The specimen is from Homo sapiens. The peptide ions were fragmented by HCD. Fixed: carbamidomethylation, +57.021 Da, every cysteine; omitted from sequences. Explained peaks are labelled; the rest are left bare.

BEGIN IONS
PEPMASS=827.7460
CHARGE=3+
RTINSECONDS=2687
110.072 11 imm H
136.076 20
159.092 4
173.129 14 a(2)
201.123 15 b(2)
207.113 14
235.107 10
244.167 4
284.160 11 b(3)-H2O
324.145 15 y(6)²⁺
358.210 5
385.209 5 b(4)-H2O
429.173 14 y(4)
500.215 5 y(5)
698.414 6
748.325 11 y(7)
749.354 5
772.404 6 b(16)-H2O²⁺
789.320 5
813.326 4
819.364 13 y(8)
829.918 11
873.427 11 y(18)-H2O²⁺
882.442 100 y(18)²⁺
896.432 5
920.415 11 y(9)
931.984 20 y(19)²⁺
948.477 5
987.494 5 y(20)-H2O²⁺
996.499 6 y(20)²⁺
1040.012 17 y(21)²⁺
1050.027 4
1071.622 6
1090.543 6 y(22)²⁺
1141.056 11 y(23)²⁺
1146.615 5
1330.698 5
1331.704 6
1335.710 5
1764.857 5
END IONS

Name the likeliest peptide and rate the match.
LSTTSEVPPAHGSALLTATFAHADS 0.99

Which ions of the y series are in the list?
y4, y5, y6, y7, y8, y9, y18, y19, y20, y21, y22 and y23.

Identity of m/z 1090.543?
The identity of the m/z 1090.543 peak is y(22)²⁺: the last 22 residues (TSEVPPAHGSALLTATFAHADS), charge 2+.

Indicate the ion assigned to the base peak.
Peak at m/z 882.442, assigned y(18)²⁺: the last 18 residues (PPAHGSALLTATFAHADS), charge 2+.